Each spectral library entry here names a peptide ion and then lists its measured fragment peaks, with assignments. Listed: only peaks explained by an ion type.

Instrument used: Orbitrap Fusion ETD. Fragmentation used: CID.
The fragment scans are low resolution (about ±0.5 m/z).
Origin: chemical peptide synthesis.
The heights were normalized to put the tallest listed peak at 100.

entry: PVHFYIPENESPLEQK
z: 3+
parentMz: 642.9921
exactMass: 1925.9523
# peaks
275.2:5 [y2]
307.8:8 [y5++]
351.2:5 [y6++]
379.3:7 [b6++]
404.2:5 [y3]
428.0:6 [b7++]
473.0:15 [y8++]
492.4:19 [b8++]
549.5:22 [b9++]
585.8:95 [y10++]
613.7:52 [b10++]
614.4:99 [y5]
615.3:22 [y5 isotope]
657.5:26 [b11++]
701.4:57 [y6]
702.4:22 [y6 isotope]
757.4:100 [b6]
758.4:46 [b6 isotope]
762.6:12 [b13++]
827.1:19 [b14++]
830.4:14 [y7]
831.4:5 [y7 isotope]
944.5:15 [y8]
945.5:7 [y8 isotope]
983.5:13 [b8]
984.4:9 [b8 isotope]
1170.5:6 [y10]
//
Posterior probability: 0.99

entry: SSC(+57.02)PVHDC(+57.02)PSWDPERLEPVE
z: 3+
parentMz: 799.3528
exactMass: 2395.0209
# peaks
344.2:11 [y3]
568.3:9 [y5-H2O]
657.4:4 [b11++]
714.6:13 [b12++]
717.6:13 [b18+++]
724.3:12 [y6-H2O]
727.5:5 [y12++]
750.5:9 [b19+++]
962.7:9 [b16++]
968.5:10 [y8]
969.5:4 [y8 isotope]
1027.1:100 [b17++]
1031.7:4 [y17++]
1083.6:5 [y9]
1084.6:4 [y9 isotope]
1125.2:34 [b19++]
//
Posterior probability: 0.90

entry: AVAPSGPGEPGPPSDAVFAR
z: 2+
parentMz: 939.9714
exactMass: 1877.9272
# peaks
393.2:3 [y3]
483.2:3 [b6]
563.4:4 [y5]
698.9:5 [y14++]
727.4:7 [y15++]
738.5:5 [a9]
748.4:15 [b9-H2O or y7-NH3]
766.4:37 [b9]
767.4:7 [b9 isotope]
819.5:97 [y17++]
845.9:14 [y18-H2O++]
854.9:28 [y18++]
920.5:5 [b11]
931.1:23 [precursor-H2O++]
959.5:7 [y9]
1016.6:4 [y10]
1113.6:100 [y11]
1114.6:18 [b13]
1396.8:9 [y14]
1453.7:4 [y15]
1486.7:4 [b17]
//
Posterior probability: 0.99

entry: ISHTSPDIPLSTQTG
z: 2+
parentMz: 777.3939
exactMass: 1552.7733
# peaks
475.2:4 [y5-H2O]
493.1:2 [y5]
508.3:3 [b5-H2O]
526.3:5 [b5]
685.4:7 [y7-H2O]
689.4:12 [b13++]
703.4:94 [y7]
704.4:15 [y7 isotope]
738.4:7 [b7]
739.9:21 [b14++]
768.3:23 [precursor-H2O++]
816.4:5 [y8]
833.4:14 [b8-H2O]
851.5:100 [b8]
852.4:18 [b8 isotope]
948.5:2 [b9]
1028.5:9 [y10]
1061.5:14 [b10]
1062.6:5 [b10 isotope]
1130.7:2 [b11-H2O]
1148.6:6 [b11]
1231.6:3 [b12-H2O]
1249.6:5 [b12]
1377.7:2 [b13]
//
Posterior probability: 0.99